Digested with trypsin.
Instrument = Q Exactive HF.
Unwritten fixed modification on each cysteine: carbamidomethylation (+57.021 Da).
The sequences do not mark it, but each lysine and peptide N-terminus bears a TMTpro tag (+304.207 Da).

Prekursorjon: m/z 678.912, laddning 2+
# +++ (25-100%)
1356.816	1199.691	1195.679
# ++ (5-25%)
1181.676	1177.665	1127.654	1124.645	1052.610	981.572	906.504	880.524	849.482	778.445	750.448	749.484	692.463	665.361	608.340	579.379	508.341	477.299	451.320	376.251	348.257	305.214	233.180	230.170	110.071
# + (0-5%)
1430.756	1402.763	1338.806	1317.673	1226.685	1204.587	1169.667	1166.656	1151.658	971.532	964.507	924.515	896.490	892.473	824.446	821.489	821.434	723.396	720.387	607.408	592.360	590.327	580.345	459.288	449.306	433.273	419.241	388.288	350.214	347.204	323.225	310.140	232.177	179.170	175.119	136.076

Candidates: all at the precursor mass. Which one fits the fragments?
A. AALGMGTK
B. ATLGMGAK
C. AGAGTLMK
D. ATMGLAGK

ATMGLAGK, option D.

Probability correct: 99%
Annotation:
ion	m/z
cleaved tag	305.21
a1	348.26
b1	376.25
a2	449.31
y1	451.32
b2-H2O	459.29
b2	477.30
y2	508.34
y3	579.38
a3	580.35
b3-H2O	590.33
b3	608.34
b4	665.36
y4	692.46
y5	749.48
a5	750.45
b5	778.45
a6	821.49
b6	849.48
y6	880.52
b7	906.50
y7	981.57
precursor	1356.82